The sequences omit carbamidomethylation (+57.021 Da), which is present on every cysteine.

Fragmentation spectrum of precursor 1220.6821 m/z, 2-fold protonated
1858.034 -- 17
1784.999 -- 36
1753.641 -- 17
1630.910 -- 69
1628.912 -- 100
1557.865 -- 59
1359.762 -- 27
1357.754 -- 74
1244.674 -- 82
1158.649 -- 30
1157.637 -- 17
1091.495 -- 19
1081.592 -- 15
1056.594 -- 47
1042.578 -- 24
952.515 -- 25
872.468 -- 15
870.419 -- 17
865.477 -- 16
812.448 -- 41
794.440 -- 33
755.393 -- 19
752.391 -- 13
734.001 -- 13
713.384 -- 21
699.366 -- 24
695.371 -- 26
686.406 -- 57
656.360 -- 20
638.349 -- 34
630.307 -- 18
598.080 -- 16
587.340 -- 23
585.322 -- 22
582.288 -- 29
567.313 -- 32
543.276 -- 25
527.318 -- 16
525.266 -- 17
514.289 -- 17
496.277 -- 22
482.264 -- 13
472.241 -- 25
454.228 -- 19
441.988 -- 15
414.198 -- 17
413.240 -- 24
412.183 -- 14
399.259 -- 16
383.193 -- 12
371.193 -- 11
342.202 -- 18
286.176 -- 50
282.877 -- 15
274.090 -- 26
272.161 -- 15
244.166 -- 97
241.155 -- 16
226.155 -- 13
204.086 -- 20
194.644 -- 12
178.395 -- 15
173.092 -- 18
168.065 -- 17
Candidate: TALLDAAGVASLLSTAEAVVTEIPK
Confidence: 99%
Also possible: n/a
Elemental formula: C108H186N26O37
Calculated monoisotopic mass: 2439.3472 Da
Error: +1.0 ppm
Bonds covered: 16 of 24
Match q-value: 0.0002
Labelled peaks: 244.166 y2 +PK, 587.340 y5 +TEI, 686.406 y6 +V, 1056.594 y10, 1157.637 y11 +T, 1244.674 y12 +S, 1357.754 y13 +L, 1557.865 y15 +SL, 1628.912 y16 +A, 1784.999 y18 +GV, 173.092 b2 +TA, 286.176 b3 +L, 399.259 b4 +L, 514.289 b5 +D, 585.322 b6 +A, 656.360 b7 +A, 713.384 b8 +G, 812.448 b9 +V, 226.155 y2-H2O, 496.277 b5-H2O, 567.313 b6-H2O, 638.349 b7-H2O, 695.371 b8-H2O, 794.440 b9-H2O, 865.477 b10-H2O, 952.515 b11-H2O, 272.161 int. ASL, 342.202 int. LLD, 371.193 int. LDAA, 413.240 int. ALLD

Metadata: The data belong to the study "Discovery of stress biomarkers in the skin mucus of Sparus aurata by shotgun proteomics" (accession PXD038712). The sample derives from Sparus aurata. Sample conditions: material: skin mucus; treatment: hypoxia. Enzyme: trypsin. Instrument of acquisition: Q Exactive.